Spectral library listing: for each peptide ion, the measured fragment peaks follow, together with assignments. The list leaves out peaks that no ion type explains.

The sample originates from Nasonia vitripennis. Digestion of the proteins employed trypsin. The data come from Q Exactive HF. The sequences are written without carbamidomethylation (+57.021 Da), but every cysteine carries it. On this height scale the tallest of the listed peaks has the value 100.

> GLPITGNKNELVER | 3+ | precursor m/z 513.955
mz[1159.607]=14 y10
mz[1058.561]=5 y9
mz[887.499]=8 y7
mz[759.397]=27 y6
mz[742.371]=2 y6-NH3
mz[685.375]=49 y12(2+)
mz[676.858]=3 y12-NH3(2+)
mz[676.367]=3 y12-H2O(2+)
mz[645.358]=19 y5
mz[636.847]=23 y11(2+)
mz[627.840]=4 y11-H2O(2+)
mz[627.345]=1 y5-H2O
mz[580.306]=100 y10(2+)
mz[571.796]=18 y10-NH3(2+)
mz[571.299]=6 y10-H2O(2+)
mz[529.784]=10 y9(2+)
mz[521.266]=2 y9-NH3(2+)
mz[516.313]=20 y4
mz[501.275]=3 y8(2+)
mz[457.251]=18 y12(3+)
mz[444.247]=5 y7(2+)
mz[403.229]=21 y3
mz[312.190]=7 int(PIT)
mz[304.162]=9 y2
mz[273.118]=2 int(TGN)
mz[268.164]=2 b3
mz[215.138]=2 int(IT)
mz[211.144]=27 int(LP)
mz[183.149]=86 int(LP-CO)
mz[175.119]=16 y1
mz[171.112]=11 b2
mz[159.076]=7 int(TG)
mz[158.092]=1 y1-NH3
mz[143.118]=51 a2
Reliability: 0.99